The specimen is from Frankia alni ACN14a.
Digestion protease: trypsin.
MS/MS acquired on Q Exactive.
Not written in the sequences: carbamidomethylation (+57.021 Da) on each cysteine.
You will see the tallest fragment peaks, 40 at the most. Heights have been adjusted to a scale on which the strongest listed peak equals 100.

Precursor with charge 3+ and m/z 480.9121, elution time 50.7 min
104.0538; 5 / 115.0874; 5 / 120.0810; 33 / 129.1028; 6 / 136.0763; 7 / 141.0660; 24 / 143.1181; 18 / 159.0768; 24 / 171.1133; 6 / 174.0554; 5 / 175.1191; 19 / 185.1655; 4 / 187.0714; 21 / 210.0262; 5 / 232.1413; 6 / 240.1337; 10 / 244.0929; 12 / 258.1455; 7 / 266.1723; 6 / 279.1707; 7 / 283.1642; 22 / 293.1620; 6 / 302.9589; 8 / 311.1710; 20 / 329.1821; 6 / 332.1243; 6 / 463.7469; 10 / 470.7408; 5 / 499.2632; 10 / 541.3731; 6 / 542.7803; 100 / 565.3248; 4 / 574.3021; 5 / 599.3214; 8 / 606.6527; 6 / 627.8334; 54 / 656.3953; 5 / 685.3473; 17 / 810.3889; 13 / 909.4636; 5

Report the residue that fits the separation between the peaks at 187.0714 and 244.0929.
The spacing comes out at 57.0215. That corresponds to glycine (G), residue mass 57.0215.

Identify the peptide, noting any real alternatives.
* ADGISAVFDRFSR (confidence 99%)

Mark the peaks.
120.0810  imm F
143.1181  internal-GI-CO
159.0768  a2
171.1133  internal-GI
175.1191  y1
187.0714  b2
240.1337  internal-GIS-H2O
244.0929  b3
258.1455  internal-GIS
283.1642  y4++
329.1821  internal-GISA
463.7469  y7++
499.2632  y8++
542.7803  y9++
565.3248  y4
599.3214  y10++
627.8334  y11++
685.3473  y12++
810.3889  y6-NH3
909.4636  y7-NH3

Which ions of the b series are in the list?
b2 and b3.

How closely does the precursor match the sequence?
-0.9 ppm, based on a calculated m/z of 480.9125.

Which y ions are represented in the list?
y1, y4, y7, y8, y9, y10, y11 and y12.

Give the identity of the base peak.
mz=542.7803; ion=y9++; description=the last 9 residues (SAVFDRFSR), charge 2+